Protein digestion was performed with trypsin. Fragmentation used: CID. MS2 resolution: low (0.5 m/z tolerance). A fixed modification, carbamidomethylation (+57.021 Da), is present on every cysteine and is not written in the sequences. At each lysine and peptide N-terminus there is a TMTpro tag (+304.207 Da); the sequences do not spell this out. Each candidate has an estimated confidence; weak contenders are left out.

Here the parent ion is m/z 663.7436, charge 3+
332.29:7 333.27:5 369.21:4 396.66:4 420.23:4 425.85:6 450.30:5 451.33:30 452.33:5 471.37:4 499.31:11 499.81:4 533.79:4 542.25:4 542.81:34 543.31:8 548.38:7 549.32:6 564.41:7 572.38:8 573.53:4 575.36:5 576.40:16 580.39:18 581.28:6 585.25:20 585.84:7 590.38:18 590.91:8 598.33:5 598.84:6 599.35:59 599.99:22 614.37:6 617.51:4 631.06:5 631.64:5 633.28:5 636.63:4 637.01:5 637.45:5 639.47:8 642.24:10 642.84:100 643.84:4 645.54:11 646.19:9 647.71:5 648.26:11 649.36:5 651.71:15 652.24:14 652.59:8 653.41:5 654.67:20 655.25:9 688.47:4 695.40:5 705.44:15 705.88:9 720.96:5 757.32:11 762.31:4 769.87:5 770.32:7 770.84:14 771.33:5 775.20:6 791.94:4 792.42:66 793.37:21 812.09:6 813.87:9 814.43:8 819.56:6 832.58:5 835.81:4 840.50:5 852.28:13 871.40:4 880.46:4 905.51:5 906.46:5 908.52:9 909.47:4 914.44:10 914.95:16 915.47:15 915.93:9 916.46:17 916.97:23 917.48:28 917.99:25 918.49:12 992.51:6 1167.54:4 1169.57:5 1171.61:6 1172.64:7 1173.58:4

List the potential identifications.
1) KIFSIPDEK (0.99)

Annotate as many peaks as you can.
y4 at 792.42, b5²⁺ at 599.35, b4²⁺ at 542.81, y1 at 451.33, y4 isotope at 793.37, y2 at 580.39, b5-H2O²⁺ at 590.38, b7²⁺ at 705.44, b6²⁺ at 648.26, b3²⁺ at 499.31, y2 isotope at 581.28, y6 at 992.51, y5 at 905.51, y1 isotope at 452.33, y3 at 695.40

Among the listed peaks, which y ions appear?
y1, y2, y3, y4, y5 and y6.

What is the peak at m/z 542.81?
Ion: b4²⁺. m/z: 542.81. Corresponds to the first 4 residues (KIFS), charge 2+.